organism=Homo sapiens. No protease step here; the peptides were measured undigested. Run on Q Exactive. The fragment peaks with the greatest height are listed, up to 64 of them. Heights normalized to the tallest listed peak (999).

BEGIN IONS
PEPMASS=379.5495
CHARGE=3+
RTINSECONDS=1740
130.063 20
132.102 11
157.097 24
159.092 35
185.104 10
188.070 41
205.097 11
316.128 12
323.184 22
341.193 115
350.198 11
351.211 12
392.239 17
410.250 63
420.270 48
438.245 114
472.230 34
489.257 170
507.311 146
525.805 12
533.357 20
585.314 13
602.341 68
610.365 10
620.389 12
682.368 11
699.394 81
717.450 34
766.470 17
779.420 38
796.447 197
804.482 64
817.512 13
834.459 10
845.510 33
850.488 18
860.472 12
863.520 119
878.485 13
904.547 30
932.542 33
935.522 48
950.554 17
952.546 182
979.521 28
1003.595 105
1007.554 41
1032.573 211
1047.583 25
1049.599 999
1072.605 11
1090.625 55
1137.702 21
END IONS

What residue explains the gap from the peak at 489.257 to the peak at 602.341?
The gap equals 113.084 and corresponds to leucine or isoleucine (L/I), which has a residue mass of 113.084.

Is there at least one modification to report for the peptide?
No, nothing to report.

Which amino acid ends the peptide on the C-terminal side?
Tryptophan, written W.

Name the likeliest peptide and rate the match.
SPRPPIRQW
Match confidence: 0.99

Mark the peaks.
205.097 = y1 | 489.257 = y3 | 602.341 = y4 | 699.394 = y5 | 350.198 = y5++ | 796.447 = y6 | 952.546 = y7 | 1049.599 = y8 | 341.193 = b3 | 438.245 = b4 | 804.482 = b7 | 932.542 = b8 | 316.128 = y2-NH3 | 472.230 = y3-NH3 | 585.314 = y4-NH3 | 682.368 = y5-NH3 | 779.420 = y6-NH3 | 935.522 = y7-NH3 | 1032.573 = y8-NH3 | 323.184 = b3-H2O | 157.097 = a2 | 410.250 = a4 | 904.547 = a8 | 351.211 = int PRP | 717.450 = int PRPPIR | 159.092 = imm. W

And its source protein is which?
Proline-rich protein 14 (PRR14, Q9BWN1), residues 304 to 312.

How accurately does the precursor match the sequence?
m/z (calc) = 379.5490; error = +1.4 ppm.